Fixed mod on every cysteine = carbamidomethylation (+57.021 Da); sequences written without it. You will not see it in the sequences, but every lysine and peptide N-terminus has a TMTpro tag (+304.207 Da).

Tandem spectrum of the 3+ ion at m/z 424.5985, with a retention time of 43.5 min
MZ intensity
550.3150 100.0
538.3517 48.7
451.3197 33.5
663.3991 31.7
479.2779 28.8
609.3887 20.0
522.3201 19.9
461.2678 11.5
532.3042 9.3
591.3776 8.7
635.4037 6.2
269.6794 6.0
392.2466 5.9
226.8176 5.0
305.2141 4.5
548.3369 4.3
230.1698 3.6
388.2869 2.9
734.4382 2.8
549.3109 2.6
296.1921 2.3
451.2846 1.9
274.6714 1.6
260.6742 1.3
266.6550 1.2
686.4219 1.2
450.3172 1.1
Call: SSALASK
Confidence in the match: very high
Competing matches: none
Chemical formula: C43[13C]14H100N10[15N]4O17
Error: -0.4 ppm
Intensity explained: 94%
Source protein: Carbamoyl-phosphate synthase (carB, Q6MPJ5)
Protein positions: 307-313
Species: Bdellovibrio bacteriovorus
Order not shown by the fragments: none
Fragment ions: b3 at 550.32 | y2 at 538.35 | y1 at 451.32 | b4 at 663.40 | b2 at 479.28 | y3 at 609.39 | a3 at 522.32 | b2-H2O at 461.27 | b3-H2O at 532.30 | y3-H2O at 591.38 | a4 at 635.40 | y2^2 at 269.68 | b1 at 392.25 | intact tag at 305.21 | b5 at 734.44 | y3-H2O^2 at 296.19 | a2 at 451.28 | y2-H2O^2 at 260.67

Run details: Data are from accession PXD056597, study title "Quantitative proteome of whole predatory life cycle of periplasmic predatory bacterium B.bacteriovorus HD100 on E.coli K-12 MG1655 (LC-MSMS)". Sample from Bdellovibrio bacteriovorus HD100. Sample details: strain: HD100 and K-12 MG1655; material: cell pellet; genotype: wild type; medium: Ca/HEPES buffer. The proteins had been digested by trypsin. Instrument used: Orbitrap Fusion Lumos.